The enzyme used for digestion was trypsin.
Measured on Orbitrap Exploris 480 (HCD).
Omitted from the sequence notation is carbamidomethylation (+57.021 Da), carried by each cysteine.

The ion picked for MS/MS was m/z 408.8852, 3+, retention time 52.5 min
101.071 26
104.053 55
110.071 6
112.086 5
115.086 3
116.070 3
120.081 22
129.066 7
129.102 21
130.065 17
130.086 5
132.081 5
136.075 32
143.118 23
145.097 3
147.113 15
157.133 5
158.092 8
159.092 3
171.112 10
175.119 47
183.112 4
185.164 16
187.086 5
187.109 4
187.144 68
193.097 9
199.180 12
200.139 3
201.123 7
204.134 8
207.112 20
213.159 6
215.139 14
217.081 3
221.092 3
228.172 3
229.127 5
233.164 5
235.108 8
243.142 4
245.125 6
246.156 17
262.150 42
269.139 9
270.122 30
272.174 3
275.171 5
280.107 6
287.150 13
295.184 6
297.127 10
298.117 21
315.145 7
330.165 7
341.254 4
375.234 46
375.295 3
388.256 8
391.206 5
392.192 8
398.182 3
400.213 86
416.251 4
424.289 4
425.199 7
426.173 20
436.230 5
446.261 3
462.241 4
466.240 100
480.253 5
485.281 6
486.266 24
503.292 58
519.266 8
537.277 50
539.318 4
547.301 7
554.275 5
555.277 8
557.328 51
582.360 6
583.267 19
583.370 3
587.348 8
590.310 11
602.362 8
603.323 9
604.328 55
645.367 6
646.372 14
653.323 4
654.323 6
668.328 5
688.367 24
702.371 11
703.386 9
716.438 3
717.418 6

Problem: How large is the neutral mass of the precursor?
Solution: 1223.634 Da, found by subtracting 1.00728 from the m/z and multiplying the difference by 3.

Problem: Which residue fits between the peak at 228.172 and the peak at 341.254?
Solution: Here the gap is 113.082, a match for leucine or isoleucine (L/I) with its residue mass of 113.084.

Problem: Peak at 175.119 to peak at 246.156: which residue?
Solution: Gap of 71.037 observed, consistent with residue mass 71.037 for alanine (A).

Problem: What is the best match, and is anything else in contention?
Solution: KVITDMAGYAR (99%)

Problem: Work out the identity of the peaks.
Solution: Imm-M 104.053 | Imm-R-17 112.086 | Imm-Y 136.075 | y1-17 158.092 | y1 175.119 | b2 228.172 | y2-17 229.127 | y2 246.156 | y5(2+) 269.139 | int. ITD 330.165 | b3 341.254 | y3-18 391.206 | y3-17 392.192 | b4-18 424.289 | y4 466.240 | y5 537.277 | b5-18 539.318 | b5 557.328 | b6 688.367

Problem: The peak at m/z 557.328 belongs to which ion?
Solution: It is b5 at m/z 557.328: the first 5 residues (KVITD), charge 1+.